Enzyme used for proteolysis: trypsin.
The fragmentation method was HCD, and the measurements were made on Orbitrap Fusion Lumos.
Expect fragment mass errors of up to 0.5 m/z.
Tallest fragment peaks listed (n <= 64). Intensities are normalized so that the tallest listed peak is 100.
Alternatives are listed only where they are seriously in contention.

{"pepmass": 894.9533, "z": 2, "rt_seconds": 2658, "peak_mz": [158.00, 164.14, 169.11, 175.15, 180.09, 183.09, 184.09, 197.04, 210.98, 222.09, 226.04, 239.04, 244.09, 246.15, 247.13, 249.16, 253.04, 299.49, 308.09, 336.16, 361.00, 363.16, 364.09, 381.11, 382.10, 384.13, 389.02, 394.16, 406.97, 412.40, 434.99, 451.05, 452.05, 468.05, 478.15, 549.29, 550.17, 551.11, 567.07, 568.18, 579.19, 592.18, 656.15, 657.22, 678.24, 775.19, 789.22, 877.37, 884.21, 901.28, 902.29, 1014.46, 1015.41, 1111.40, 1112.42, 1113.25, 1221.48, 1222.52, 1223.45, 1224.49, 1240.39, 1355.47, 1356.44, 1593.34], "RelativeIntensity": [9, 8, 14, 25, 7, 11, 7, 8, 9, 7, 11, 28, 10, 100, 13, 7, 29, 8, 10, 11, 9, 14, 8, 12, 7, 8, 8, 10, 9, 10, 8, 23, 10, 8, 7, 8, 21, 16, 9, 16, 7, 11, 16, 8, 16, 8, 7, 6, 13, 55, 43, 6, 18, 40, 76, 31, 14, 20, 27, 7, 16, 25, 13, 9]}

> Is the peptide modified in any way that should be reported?
Negative.

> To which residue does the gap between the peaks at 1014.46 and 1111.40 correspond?
Gap: 96.94 | Match: proline (P) | Residue mass: 97.05

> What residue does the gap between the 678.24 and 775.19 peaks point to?
Between the peaks lies a gap of 96.95, matching proline (P), for which the residue mass is 97.05.

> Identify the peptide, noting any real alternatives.
1) VPTHDQPIPAGSVEDAR: high, 99%

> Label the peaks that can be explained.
{"y1": 175.15, "y2": 246.15, "y3": 361.00, "y9": 901.28, "y9^2": 451.05, "y10": 1014.46, "y11": 1111.40, "b2": 197.04, "b4": 434.99, "b5": 550.17, "b6": 678.24, "b7": 775.19, "y1-NH3": 158.00, "y12-H2O": 1221.48, "y12-NH3": 1222.52, "b2-NH3": 180.09, "a2": 169.11}

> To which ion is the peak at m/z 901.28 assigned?
The ion y9 accounts for m/z 901.28: the last 9 residues (PAGSVEDAR), charge 1+.

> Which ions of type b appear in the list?
b2, b4, b5, b6 and b7.

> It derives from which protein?
Uncharacterized protein ORF79 (ORF79, F1D1A1, Vibrio phage), residues 246 to 262.